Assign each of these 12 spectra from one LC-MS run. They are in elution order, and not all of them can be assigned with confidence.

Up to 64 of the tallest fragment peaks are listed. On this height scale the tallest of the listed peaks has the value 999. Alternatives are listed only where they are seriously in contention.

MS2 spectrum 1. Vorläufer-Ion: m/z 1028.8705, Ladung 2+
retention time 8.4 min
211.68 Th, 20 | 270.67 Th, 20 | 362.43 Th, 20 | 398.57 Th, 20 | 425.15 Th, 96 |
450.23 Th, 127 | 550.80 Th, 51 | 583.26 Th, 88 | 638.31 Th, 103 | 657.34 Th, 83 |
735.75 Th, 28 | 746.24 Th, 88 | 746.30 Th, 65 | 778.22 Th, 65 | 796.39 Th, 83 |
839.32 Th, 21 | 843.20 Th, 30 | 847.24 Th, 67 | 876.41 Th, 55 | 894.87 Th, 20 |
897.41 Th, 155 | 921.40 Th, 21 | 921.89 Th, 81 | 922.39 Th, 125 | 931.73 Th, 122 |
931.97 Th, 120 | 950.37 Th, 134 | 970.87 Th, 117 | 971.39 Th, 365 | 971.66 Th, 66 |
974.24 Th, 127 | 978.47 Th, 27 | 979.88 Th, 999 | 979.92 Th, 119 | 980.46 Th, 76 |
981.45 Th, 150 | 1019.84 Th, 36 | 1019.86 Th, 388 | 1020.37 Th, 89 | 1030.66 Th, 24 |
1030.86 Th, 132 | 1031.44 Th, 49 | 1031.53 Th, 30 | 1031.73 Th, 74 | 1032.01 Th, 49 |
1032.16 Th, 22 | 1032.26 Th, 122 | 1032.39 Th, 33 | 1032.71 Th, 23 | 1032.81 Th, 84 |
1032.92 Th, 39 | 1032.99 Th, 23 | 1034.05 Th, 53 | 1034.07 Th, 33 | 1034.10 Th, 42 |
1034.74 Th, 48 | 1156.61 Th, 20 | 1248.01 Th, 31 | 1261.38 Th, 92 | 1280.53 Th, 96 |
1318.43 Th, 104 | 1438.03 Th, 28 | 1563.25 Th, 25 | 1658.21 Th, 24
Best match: S(+79.97)RTGS(+79.97)ES(+79.97)SQTGTSTTSSR
How sure: low
Runners-up: S(+79.97)RT(+79.97)GSES(+79.97)SQTGTSTTSSR (very low); S(+79.97)RTGS(+79.97)ESS(+79.97)QTGTSTTSSR (very low); SRT(+79.97)GS(+79.97)ES(+79.97)SQTGTSTTSSR (very low)
Labelled peaks (top candidate): b3 (425.15); y4 (450.23); y6 (638.31); b6 (778.22); y8 (796.39); b7-H3PO4 (847.24); y9 (897.41); precursor-H3PO4^2+ (979.88); precursor-H2O^2+ (1019.86); precursor-NH3^2+ (1020.37); b8 (1032.26)

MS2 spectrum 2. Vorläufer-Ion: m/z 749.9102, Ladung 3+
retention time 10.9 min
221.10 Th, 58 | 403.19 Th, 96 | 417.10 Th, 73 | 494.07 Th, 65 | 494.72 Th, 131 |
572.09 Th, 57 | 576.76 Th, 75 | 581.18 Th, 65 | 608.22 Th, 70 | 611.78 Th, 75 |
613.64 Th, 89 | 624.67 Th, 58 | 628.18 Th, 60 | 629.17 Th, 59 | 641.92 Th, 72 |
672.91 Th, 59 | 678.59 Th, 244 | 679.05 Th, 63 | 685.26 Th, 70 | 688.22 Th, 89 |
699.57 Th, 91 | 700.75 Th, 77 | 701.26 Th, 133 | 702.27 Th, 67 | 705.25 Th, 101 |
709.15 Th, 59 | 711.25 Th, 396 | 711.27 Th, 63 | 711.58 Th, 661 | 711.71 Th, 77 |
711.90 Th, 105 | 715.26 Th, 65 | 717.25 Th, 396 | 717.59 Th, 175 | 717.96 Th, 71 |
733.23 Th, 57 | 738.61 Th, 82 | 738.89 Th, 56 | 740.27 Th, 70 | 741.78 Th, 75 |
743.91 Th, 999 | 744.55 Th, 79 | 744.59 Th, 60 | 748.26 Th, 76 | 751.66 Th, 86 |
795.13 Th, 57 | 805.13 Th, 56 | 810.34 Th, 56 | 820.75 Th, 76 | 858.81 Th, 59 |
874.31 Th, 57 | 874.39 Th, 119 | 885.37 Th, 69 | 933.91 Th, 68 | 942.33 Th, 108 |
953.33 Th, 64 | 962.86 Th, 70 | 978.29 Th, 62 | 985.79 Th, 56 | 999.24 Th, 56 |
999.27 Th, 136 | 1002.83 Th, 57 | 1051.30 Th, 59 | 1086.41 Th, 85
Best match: EHS(+79.97)PDS(+79.97)DAYNS(+79.97)GDDKNEK
How sure: low
Runners-up: EHS(+79.97)PDSDAY(+79.97)NS(+79.97)GDDKNEK (very low)
Labelled peaks (top candidate): y7^2+ (403.19); y9-H3PO4^2+ (494.72); y11-H3PO4^2+ (611.78); b5-H2O (628.18); precursor-H3PO4^3+ (717.25); precursor-H2O^3+ (743.91); y15-H3PO4^2+ (858.81); y8-H3PO4 (874.39); y16-H3PO4^2+ (942.33); b16-NH3^2+ (978.29); b8 (999.24); b17^2+ (1051.30); y9 (1086.41)

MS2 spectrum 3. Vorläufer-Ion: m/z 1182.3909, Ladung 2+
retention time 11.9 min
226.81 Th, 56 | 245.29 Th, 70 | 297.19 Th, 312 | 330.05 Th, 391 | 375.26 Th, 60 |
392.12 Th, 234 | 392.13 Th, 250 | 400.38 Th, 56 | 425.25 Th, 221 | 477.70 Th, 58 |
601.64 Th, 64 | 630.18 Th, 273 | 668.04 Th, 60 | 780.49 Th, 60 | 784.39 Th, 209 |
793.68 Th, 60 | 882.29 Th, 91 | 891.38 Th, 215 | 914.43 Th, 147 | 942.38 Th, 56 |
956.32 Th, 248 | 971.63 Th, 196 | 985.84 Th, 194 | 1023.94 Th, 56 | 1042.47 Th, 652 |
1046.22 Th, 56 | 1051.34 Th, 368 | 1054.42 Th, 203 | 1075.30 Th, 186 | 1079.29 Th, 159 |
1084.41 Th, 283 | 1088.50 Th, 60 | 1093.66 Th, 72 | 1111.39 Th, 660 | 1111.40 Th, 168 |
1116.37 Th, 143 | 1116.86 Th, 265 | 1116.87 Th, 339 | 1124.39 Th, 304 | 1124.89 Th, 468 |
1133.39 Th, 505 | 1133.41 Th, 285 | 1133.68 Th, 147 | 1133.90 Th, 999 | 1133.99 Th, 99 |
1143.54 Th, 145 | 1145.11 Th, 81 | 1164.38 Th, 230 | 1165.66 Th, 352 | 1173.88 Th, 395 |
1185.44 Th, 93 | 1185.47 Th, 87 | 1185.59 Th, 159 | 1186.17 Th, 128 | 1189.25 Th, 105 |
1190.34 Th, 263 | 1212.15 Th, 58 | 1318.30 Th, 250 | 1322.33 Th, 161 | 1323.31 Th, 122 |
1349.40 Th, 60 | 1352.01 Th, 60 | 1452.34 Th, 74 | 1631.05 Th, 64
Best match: KPAQEETEETS(+79.97)S(+79.97)QES(+79.97)AEED
How sure: very low
Runners-up: KPAQEETEET(+79.97)S(+79.97)SQES(+79.97)AEED (very low); KPAQEETEET(+79.97)SS(+79.97)QES(+79.97)AEED (very low)
Labelled peaks (top candidate): b3 (297.19); y3 (392.13); b4 (425.25); b7 (784.39); b9 (1042.47); b17^2+ (1051.34); precursor-H3PO4^2+ (1133.41); precursor-NH3^2+ (1173.88); y10 (1322.33)

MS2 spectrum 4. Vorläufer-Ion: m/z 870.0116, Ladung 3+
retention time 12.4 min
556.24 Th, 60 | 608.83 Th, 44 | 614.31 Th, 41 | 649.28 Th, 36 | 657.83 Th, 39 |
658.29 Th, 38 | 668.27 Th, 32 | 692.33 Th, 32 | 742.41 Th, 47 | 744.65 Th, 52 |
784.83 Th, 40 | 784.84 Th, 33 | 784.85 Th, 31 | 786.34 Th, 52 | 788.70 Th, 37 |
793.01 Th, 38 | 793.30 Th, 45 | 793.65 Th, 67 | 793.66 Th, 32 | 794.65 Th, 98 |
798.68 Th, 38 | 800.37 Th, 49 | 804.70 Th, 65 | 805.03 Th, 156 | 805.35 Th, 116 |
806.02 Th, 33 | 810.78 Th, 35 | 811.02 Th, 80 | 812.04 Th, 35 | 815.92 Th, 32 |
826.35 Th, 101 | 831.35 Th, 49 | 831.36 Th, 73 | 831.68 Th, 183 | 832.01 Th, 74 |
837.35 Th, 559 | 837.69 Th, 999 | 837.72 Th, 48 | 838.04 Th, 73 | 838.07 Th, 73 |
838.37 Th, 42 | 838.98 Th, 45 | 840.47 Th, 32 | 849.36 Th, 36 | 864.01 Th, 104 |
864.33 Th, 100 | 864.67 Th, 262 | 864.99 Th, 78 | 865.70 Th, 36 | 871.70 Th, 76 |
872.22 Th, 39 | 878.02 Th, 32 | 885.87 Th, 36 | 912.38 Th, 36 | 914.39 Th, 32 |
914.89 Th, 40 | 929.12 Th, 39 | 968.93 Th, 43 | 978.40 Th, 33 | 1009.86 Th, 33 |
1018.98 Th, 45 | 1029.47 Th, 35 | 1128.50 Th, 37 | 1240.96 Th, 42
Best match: KC(+57.02)ASSESDSDENQNKSGSEAGS(+79.97)PR with an M+1 precursor
How sure: very low
Runners-up: KC(+57.02)ASSESDSDEN(+0.98)QNKS(+79.97)GSEAGSPR (very low); KC(+57.02)ASSESDSDENQNKS(+79.97)GSEAGSPR with an M+1 precursor (very low); KC(+57.02)ASSESDSDENQNKSGS(+79.97)EAGSPR with an M+1 precursor (very low)
Labelled peaks (top candidate): y12^2+ (649.28); precursor-NH3^3+ (864.01)

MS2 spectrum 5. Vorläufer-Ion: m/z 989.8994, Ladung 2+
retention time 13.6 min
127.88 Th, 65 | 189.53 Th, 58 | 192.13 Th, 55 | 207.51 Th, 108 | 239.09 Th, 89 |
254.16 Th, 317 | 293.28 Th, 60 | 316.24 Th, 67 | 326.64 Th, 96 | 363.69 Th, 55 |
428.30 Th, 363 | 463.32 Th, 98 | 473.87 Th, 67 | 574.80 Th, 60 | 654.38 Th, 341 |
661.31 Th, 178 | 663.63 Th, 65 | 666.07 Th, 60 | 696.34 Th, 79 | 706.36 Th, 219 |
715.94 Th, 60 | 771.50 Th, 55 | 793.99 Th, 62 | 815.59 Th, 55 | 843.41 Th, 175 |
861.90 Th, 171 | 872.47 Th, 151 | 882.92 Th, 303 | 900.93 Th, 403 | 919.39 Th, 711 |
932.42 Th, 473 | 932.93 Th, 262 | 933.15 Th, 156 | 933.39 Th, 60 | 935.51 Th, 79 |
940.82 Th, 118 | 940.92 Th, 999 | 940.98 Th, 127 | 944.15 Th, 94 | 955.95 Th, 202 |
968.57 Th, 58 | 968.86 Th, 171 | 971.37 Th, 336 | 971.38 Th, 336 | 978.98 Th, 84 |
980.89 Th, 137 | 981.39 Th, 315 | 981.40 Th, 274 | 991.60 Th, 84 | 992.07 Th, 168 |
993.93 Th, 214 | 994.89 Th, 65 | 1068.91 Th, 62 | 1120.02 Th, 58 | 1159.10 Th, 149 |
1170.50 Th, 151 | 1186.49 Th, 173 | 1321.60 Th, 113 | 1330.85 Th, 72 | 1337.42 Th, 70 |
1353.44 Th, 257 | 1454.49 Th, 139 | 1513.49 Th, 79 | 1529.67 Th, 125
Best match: not identified

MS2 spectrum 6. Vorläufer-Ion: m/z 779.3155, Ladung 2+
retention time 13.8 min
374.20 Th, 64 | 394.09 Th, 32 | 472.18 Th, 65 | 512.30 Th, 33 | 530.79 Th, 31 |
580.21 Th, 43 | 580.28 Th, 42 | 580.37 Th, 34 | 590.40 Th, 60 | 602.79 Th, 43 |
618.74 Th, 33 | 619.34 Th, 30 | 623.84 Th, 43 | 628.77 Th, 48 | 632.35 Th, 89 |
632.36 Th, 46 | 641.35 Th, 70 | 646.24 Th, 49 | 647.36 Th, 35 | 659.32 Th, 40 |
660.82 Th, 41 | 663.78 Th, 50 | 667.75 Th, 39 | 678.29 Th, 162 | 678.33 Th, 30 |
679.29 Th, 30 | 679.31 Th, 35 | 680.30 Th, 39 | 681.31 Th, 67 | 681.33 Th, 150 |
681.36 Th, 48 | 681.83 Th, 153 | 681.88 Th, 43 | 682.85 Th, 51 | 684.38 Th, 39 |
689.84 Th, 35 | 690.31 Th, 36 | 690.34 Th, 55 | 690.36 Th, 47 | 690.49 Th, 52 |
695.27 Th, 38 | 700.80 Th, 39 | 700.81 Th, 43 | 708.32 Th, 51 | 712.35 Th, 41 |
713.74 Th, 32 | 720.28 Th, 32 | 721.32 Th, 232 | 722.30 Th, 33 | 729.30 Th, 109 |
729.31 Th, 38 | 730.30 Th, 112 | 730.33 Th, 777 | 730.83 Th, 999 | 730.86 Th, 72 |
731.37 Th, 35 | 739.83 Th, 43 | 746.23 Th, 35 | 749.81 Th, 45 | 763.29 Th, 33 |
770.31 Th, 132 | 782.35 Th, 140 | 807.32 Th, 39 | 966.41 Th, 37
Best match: S(+79.97)RVSVS(+79.97)PGRTS(+79.97)GK
How sure: low
Runners-up: S(+79.97)RVSVS(+79.97)PGRT(+79.97)SGK (very low); SRVS(+79.97)VS(+79.97)PGRTS(+79.97)GK (very low)
Labelled peaks (top candidate): y4-H3PO4 (374.20); y4 (472.18); b11-H3PO4^2+ (628.77); b6-H3PO4 (678.29); y7-H3PO4 (684.38); precursor-H3PO4^2+ (730.33); precursor-H3PO4^2+ iso1 (730.83); precursor-H2O^2+ (770.31); y7 (782.35)

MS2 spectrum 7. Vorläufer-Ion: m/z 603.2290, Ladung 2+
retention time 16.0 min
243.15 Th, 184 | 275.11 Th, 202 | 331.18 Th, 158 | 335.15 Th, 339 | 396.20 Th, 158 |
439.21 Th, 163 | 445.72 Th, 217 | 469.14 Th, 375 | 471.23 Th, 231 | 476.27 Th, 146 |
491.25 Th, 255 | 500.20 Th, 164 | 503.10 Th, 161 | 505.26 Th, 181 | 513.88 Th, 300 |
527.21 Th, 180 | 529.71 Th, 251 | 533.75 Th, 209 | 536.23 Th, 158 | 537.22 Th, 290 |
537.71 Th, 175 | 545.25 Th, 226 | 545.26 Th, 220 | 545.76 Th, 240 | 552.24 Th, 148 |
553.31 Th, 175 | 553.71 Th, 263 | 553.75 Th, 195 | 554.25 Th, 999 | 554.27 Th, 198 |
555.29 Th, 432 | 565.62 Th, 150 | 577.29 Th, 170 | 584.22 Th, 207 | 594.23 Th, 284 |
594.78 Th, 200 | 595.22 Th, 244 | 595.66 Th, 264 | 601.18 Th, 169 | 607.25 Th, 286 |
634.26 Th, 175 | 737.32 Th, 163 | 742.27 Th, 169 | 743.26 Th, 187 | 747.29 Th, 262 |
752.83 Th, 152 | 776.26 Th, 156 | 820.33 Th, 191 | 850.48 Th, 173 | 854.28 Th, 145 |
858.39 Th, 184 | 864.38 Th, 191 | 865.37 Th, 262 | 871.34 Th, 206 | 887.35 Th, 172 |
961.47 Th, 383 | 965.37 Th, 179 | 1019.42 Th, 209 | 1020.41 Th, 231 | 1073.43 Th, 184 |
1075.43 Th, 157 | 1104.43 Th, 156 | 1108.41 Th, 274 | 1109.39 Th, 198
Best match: PY(+79.97)QC(+57.02)IEC(+57.02)R
How sure: moderate
Labelled peaks: y2 (335.15); b3 (469.14); precursor-H2O^2+ (594.23); y5 (737.32); b5 (742.27); b6-NH3 (854.28); y6 (865.37); y7 (1108.41)

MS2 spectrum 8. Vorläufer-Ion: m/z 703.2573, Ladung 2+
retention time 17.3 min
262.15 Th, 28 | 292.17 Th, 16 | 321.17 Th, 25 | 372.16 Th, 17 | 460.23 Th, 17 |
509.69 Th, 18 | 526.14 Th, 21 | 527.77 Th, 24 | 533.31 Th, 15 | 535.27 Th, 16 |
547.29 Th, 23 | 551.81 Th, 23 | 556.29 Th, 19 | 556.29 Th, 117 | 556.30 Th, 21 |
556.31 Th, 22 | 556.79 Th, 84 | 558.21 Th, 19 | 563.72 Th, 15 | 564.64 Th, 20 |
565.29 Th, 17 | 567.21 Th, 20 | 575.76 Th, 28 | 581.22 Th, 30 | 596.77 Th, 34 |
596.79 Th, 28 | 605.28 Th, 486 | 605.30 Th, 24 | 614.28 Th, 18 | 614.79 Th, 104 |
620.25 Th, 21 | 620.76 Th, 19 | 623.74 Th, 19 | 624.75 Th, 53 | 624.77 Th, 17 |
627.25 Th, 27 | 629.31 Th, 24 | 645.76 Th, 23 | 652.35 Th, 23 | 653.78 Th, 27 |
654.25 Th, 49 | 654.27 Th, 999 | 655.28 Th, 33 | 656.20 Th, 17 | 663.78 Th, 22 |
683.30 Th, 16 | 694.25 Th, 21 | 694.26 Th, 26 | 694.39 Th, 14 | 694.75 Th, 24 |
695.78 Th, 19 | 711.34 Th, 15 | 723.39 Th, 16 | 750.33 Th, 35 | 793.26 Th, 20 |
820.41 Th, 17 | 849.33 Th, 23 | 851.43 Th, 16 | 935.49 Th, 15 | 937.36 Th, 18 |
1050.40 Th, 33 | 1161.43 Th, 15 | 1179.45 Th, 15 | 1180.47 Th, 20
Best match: S(+79.97)LHS(+79.97)AHS(+79.97)LASR
How sure: very low
Runners-up: S(+79.97)LHS(+79.97)AHSLAS(+79.97)R (very low)
Labelled peaks (top candidate): y2 (262.15); b5-H3PO4 (558.21); b10-H3PO4^2+ (567.21); y6-H3PO4 (652.35); precursor-H3PO4^2+ (654.27); b5 (656.20); precursor-H2O^2+ (694.25); precursor-NH3^2+ (694.75); y7-H3PO4 (723.39); y6 (750.33); b6 (793.26)

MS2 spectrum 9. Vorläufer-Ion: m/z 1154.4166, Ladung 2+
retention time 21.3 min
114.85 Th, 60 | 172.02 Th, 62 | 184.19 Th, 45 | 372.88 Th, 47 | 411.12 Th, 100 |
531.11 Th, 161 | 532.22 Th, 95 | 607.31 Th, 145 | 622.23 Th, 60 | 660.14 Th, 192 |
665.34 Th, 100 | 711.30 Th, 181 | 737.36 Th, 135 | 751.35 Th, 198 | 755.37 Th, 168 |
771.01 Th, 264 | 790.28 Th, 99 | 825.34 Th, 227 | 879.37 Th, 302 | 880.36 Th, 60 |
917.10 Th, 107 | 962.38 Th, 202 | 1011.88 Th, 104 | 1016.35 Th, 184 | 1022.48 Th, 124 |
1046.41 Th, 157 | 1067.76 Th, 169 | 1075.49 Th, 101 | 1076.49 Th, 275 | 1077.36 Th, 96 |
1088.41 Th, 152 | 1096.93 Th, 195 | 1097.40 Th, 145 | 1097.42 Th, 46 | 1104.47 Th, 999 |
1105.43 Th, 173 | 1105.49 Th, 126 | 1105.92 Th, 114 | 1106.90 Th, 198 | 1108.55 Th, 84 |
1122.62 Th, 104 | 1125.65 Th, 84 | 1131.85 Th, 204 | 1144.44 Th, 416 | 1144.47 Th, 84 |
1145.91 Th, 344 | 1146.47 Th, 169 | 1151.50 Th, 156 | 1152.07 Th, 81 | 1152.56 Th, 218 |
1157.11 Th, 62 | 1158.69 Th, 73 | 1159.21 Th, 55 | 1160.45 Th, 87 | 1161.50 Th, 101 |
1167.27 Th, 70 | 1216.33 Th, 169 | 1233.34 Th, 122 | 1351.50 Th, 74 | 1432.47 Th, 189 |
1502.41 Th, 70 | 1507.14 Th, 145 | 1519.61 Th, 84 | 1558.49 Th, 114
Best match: FEEESKEPVADEEEEDS(+79.97)DD
How sure: moderate
Labelled peaks: b5 (622.23); y5 (660.14); b7 (879.37); b15-H2O^2+ (880.36); y17^2+ (1016.35); b9 (1075.49); precursor-H3PO4^2+ (1105.43); precursor-NH3^2+ (1145.91); y10 (1233.34); b13 (1519.61); y13 (1558.49)

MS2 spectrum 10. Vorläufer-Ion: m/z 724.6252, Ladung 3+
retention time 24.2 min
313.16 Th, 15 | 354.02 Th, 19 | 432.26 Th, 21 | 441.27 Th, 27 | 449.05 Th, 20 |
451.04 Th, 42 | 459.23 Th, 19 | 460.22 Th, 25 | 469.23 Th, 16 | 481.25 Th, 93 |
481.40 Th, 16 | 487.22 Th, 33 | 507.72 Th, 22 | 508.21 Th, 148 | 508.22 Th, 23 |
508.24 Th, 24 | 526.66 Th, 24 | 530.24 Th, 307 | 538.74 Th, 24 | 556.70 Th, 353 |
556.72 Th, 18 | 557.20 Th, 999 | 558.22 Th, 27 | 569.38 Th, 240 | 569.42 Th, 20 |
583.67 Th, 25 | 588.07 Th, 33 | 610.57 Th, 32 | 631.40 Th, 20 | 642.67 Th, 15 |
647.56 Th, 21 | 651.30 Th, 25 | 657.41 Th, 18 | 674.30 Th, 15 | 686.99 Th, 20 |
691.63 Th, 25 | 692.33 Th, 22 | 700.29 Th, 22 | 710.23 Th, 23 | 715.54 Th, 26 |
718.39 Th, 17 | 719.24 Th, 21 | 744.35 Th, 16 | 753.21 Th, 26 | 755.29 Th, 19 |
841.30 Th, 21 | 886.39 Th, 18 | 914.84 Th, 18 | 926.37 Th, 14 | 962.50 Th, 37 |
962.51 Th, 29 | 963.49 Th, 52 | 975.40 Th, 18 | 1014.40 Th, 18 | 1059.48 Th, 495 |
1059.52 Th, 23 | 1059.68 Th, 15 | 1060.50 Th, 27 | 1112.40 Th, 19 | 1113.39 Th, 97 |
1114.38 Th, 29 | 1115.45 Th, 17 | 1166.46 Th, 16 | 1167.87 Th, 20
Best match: unassigned

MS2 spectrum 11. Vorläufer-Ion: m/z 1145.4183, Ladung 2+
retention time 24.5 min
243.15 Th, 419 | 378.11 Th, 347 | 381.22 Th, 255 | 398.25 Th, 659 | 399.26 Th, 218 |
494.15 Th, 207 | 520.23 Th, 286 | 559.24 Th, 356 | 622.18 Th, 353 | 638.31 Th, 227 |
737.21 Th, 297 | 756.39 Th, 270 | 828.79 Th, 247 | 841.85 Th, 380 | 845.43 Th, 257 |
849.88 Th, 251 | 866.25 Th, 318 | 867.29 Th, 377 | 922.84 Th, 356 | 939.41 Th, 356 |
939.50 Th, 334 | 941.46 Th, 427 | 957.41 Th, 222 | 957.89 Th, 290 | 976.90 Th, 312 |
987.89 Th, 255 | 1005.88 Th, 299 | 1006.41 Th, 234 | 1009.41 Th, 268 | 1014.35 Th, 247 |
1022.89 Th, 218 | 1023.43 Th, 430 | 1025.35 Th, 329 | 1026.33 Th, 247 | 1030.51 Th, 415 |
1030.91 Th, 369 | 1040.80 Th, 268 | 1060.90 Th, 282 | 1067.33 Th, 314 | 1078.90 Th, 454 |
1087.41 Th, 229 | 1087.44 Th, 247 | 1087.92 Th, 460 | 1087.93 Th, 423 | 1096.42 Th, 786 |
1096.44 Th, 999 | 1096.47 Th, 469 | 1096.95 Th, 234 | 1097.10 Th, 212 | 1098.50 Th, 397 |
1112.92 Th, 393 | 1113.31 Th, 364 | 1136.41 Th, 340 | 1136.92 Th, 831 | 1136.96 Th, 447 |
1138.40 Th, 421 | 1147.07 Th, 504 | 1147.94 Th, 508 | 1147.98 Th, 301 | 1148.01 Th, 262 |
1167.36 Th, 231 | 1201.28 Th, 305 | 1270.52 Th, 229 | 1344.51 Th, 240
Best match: QIRPC(+57.02)TSLS(+79.97)DGEEDEDDED
How sure: low
Runners-up: QIRPC(+57.02)TS(+79.97)LSDGEEDEDDED (very low)
Labelled peaks (top candidate): y3 (378.11); b3-NH3 (381.22); b3 (398.25); y5 (622.18); b5-NH3 (638.31); y6 (737.21); b6 (756.39); y7 (866.25); b18^2+ (1078.90); precursor-H3PO4^2+ (1096.44); precursor-H2O^2+ (1136.41); precursor-NH3^2+ (1136.92); y10 (1167.36)

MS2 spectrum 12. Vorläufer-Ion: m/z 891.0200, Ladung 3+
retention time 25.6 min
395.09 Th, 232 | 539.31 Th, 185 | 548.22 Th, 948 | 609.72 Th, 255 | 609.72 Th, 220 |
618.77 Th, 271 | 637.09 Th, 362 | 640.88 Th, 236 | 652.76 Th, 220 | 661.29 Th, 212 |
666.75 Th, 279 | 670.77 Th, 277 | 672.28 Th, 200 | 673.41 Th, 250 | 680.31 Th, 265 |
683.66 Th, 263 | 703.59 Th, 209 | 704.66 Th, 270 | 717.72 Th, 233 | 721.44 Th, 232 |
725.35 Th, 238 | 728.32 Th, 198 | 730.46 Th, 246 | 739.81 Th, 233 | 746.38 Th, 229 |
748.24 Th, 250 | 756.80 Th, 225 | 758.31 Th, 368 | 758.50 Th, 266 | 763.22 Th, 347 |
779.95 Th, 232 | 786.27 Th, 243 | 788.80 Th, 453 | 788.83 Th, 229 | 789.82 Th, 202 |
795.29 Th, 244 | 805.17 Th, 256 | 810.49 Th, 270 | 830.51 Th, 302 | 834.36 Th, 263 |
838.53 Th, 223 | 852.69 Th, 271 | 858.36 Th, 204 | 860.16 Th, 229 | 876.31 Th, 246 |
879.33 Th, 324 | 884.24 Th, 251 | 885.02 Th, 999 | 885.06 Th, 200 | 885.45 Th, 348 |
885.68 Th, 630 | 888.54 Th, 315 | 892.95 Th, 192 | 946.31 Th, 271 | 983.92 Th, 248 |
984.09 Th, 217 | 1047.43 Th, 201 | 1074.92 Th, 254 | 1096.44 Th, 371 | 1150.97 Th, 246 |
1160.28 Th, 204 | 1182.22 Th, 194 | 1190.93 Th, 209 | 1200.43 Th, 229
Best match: not identified

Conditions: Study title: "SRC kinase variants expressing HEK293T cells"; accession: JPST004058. Species sampled: Homo sapiens. Experimental condition: strain: HEK293T; material: cell lysate; extract: TiO2 phosphopeptide enrichment. Protein digestion was performed with trypsin.